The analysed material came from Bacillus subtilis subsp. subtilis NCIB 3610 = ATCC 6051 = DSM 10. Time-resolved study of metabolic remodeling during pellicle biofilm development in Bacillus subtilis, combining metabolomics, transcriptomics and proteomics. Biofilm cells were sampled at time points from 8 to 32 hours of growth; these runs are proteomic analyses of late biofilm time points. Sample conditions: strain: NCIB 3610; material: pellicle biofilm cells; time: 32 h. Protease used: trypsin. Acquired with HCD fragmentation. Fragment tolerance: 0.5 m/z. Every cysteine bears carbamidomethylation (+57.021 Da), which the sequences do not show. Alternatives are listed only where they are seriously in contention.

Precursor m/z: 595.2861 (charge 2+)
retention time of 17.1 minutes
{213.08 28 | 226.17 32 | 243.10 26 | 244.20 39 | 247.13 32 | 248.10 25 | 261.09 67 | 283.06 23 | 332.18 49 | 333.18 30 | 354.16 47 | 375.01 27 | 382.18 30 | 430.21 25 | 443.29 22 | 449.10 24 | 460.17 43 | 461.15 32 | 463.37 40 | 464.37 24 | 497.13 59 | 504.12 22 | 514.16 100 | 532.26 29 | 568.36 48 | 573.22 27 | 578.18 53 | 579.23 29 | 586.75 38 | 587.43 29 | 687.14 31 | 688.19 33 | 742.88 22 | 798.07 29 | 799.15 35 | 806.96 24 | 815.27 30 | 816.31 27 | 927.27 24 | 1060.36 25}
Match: MDQQNIQANK (0.99)
Modified residues: none
Elemental formula: C47H80N16O18S
Mass error: +1.6 ppm
Explained intensity: 26%
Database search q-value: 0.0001
Protein: Uncharacterized protein YbfF (ybfF, O31446)
Residues: 146-155
Precursor neutral mass: 1188.558 Da
Residues whose order the peaks leave open: M1-D2, N9-K10
Annotated peaks: {"y2-H2O": 243.10, "b2": 247.13, "y2": 261.09, "y3": 332.18, "b3": 375.01, "y4-NH3": 443.29, "y4": 460.17, "y5": 573.22, "y6": 687.14, "y7": 815.27}